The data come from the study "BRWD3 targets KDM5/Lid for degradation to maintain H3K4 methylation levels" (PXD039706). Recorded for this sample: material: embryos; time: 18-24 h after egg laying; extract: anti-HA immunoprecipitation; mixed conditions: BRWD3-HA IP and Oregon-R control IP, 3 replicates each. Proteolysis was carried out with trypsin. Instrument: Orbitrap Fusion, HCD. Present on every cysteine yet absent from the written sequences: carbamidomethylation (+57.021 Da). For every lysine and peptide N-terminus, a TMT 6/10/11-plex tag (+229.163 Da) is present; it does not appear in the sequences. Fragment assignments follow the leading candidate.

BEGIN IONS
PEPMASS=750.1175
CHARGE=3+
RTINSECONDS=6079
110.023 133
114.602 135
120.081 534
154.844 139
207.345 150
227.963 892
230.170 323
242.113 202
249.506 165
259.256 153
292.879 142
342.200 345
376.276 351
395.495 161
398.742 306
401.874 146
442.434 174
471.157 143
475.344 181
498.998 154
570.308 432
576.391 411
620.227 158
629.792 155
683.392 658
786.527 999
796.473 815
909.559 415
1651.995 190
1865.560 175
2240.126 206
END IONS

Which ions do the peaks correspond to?
376.276: y1+
475.344: y2+
576.391: y3+
786.527: y5+
570.308: b3+
683.392: b4+
796.473: b5+
909.559: b6+
120.081: Imm-F
230.170: tag ion

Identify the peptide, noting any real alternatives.
1) DPQILLFSATFPLTVK - 99%

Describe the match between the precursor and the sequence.
Computed m/z 750.1168, giving +1.0 ppm error.

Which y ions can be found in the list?
y1, y2, y3 and y5.

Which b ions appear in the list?
b3, b4, b5 and b6.